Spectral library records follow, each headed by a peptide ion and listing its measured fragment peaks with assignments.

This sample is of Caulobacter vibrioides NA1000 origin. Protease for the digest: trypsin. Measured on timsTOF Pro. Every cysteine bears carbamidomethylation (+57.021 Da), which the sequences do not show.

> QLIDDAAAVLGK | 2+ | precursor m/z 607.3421
214.154[36] [a2]
224.161[32]
227.104[40]
242.150[33] [b2]
255.167[22]
260.089[49]
296.168[22]
317.223[31] [y3]
320.158[31]
328.189[62]
332.163[28]
337.223[131] [b3-H2O]
338.205[90] [b3-NH3]
355.227[49]
355.241[72] [b3]
356.235[84]
359.156[27]
387.269[170]
402.175[27]
416.147[22]
416.283[25] [y4]
416.299[25]
422.262[29]
426.199[23]
430.733[36]
435.211[30]
440.210[26]
440.243[22]
441.281[33]
443.222[32]
450.308[35]
458.213[22]
472.261[35]
481.098[24]
488.287[41]
502.301[114]
506.236[23]
522.777[41]
526.255[23]
529.370[80]
530.303[25]
530.339[28]
531.306[28]
541.314[22]
553.798[24]
557.228[25]
558.769[25]
563.338[51]
565.298[22]
565.341[70]
571.308[24]
574.621[40]
576.278[87]
585.287[25] [b5]
585.796[58]
595.326[33]
617.246[24]
618.293[39]
618.805[23]
628.435[27]
631.342[164]
637.598[24]
642.314[22]
647.324[53]
668.404[27]
675.316[22]
701.352[35]
704.422[23]
706.053[25]
729.369[23]
731.359[32]
740.882[55]
743.460[25]
744.470[44]
745.380[86]
746.367[999]
746.394[80]
756.348[49]
781.368[22] [b8-NH3]
797.422[50]
813.486[84]
817.431[25]
858.404[36]
858.464[24]
859.452[402] [y9]
862.427[29]
887.472[32]
971.562[219]
972.533[306] [y10]
973.481[43]
974.302[22]
984.506[22]
992.582[23]
1014.597[42]
1015.561[135]
1037.472[24]
1085.630[33] [y11]
1101.625[105]
1181.574[23]
1195.671[499]
ID confidence: 0.99

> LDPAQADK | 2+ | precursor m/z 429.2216
200.105[47] [AQ internal]
221.089[15]
254.111[45]
262.136[89] [y2]
263.552[48]
270.167[41]
272.130[37]
280.135[27]
292.143[32]
294.106[17]
297.119[96]
297.153[137]
309.119[22]
310.147[21]
315.128[26] [QAD internal]
315.165[36] [y6 2+]
315.668[50]
333.178[147] [y3]
335.169[21]
340.101[46]
343.159[22]
352.177[24]
354.230[20]
355.755[25]
357.184[31]
368.187[59]
368.198[103]
368.210[18]
369.185[90]
369.868[12]
373.685[42]
380.159[32]
385.156[45]
387.123[32]
388.155[25]
390.220[26]
397.142[29]
402.239[25]
405.657[40]
412.179[83]
421.232[42]
425.213[27]
438.216[14]
440.170[37]
442.243[41]
443.226[145] [y4-H2O]
444.213[158] [y4-NH3]
451.243[35]
458.132[40]
458.274[33]
461.238[221] [y4]
462.215[44]
467.723[14]
469.183[27]
472.213[16]
483.221[304] [PAQAD internal]
485.000[17]
486.207[28]
486.274[17]
497.235[57]
501.227[76]
522.238[53]
522.281[17]
524.114[23]
532.274[999] [y5]
533.831[29]
538.260[40]
560.061[25]
580.234[33]
585.310[30]
590.293[67]
598.250[18]
607.309[24]
612.318[19]
620.212[27]
629.320[316]
629.326[863] [y6]
629.352[28]
630.298[34]
659.329[17]
659.350[22]
660.322[19]
713.348[24]
743.335[35]
744.350[40] [y7]
812.330[65]
ID confidence: 0.99